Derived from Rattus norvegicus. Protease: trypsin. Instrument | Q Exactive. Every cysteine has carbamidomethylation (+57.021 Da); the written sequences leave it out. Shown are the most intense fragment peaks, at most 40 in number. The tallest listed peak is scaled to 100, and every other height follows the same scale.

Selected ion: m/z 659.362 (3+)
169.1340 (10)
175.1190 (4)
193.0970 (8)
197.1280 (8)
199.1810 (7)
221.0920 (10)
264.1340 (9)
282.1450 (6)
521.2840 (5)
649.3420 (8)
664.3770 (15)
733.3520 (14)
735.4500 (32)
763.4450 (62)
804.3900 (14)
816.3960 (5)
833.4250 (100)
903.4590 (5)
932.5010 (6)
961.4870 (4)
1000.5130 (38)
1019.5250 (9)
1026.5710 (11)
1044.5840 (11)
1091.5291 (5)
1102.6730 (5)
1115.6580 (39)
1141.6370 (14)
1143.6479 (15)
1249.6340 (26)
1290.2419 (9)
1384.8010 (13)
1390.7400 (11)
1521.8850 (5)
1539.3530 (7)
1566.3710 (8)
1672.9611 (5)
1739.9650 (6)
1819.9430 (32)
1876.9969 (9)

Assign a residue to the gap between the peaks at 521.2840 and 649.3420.
The spacing comes out at 128.0580. That corresponds to glutamine (Q), residue mass 128.0586.

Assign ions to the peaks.
169.1340 = a2; 175.1190 = y1; 197.1280 = b2; 264.1340 = PPS-18 internal; 282.1450 = PPS internal; 521.2840 = y4; 649.3420 = y5; 664.3770 = b13^2; 735.4500 = a7; 763.4450 = b7; 816.3960 = y7-17; 833.4250 = y7; 932.5010 = y8; 1019.5250 = y9; 1026.5710 = b10-18; 1044.5840 = b10; 1115.6580 = a11; 1143.6479 = b11; 1876.9969 = y17

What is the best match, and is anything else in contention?
VPERAPLPPSVPSQFQAR [99%]